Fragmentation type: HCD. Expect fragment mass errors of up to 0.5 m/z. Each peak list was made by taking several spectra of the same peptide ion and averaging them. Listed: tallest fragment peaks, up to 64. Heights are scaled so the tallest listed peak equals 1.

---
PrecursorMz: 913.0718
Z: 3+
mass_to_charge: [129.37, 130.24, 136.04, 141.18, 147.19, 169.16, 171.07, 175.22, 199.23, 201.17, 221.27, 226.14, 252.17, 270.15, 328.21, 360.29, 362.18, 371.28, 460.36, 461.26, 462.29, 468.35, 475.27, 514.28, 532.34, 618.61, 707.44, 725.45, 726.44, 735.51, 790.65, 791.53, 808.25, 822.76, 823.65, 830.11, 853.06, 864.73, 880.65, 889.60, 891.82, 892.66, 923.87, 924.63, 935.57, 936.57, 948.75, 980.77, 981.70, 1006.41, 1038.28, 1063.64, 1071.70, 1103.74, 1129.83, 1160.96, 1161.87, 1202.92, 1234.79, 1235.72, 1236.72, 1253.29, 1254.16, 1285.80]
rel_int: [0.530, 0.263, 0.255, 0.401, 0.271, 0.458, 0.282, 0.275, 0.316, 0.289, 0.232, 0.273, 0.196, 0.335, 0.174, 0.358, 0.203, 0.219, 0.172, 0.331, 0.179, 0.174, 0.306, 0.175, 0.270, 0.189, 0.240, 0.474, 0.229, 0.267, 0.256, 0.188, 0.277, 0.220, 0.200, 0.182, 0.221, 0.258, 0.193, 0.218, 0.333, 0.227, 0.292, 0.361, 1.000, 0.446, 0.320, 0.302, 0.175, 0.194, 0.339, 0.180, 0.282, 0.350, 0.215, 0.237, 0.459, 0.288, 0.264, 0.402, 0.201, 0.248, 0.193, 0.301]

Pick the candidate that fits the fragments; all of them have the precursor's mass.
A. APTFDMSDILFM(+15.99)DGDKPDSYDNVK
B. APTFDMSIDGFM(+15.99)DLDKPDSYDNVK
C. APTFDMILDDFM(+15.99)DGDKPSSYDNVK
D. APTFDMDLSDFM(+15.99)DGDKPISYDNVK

Which one? D, APTFDMDLSDFM(+15.99)DGDKPISYDNVK.

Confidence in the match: confident
Fragment matches: y8 at 935.57; y6 at 725.45; b2 at 169.16; y8+i at 936.57; y11 at 1235.72; a2 at 141.18; y3 at 360.29; y19²⁺ at 1103.74; y18²⁺ at 1038.28; b3 at 270.15; y4 at 475.27; y17²⁺ at 980.77; y16²⁺ at 923.87; y1 at 147.19; b5 at 532.34; y21²⁺ at 1234.79; imm. Y at 136.04; y6-H2O at 707.44; y20²⁺ at 1160.96; y6+i at 726.44; y23³⁺ at 889.60; y11+i at 1236.72; b3-H2O at 252.17; y15²⁺ at 880.65; y11²⁺ at 618.61; y9 at 1063.64; b5-H2O at 514.28; y8²⁺ at 468.35